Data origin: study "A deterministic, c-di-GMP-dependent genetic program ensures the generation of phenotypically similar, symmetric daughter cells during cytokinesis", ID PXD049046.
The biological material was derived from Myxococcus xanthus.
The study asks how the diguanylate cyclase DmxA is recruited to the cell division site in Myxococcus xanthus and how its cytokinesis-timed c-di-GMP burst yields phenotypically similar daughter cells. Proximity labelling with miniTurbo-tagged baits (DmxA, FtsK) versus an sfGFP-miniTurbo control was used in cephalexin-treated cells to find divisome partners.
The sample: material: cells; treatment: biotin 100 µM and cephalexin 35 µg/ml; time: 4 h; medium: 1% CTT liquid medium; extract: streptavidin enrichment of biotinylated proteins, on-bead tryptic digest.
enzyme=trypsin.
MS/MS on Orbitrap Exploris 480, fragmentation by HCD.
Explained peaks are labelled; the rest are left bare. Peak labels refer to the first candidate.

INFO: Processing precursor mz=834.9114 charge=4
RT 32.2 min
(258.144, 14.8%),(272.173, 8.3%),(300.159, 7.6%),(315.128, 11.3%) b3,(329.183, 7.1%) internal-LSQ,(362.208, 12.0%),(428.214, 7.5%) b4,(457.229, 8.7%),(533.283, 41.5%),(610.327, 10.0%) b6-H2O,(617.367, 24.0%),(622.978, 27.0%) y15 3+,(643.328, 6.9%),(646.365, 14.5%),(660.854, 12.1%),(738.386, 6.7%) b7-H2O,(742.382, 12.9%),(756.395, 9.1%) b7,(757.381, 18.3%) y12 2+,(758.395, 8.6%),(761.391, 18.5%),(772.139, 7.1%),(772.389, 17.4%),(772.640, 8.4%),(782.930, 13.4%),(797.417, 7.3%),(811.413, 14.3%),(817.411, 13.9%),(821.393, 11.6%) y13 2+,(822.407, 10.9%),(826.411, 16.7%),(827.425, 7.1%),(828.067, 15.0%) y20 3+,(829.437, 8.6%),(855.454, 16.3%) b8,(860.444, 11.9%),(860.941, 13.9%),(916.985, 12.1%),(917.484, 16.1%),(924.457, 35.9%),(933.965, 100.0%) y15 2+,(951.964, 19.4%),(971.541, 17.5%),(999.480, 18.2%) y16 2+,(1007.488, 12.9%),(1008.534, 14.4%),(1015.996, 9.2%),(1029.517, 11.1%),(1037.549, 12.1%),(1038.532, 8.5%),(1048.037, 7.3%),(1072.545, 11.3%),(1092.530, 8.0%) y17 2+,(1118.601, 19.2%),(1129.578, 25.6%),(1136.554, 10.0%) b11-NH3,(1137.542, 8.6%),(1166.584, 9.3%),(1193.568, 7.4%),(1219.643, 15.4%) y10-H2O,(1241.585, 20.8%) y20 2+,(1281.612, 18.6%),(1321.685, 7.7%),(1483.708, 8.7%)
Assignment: ANELLSQVPNSWMPQQFENEANIEVHRR
Est. probability: 90%
Theoretical neutral mass: 3335.6106 Da
Precursor error: +1.8 ppm
Backbone bonds with an ion: 9 of 27
Observed mass: 3335.616 Da
Stretches of unproven order: A1-E3, L5-Q7, P9-S11, P14-Q15, F17-R28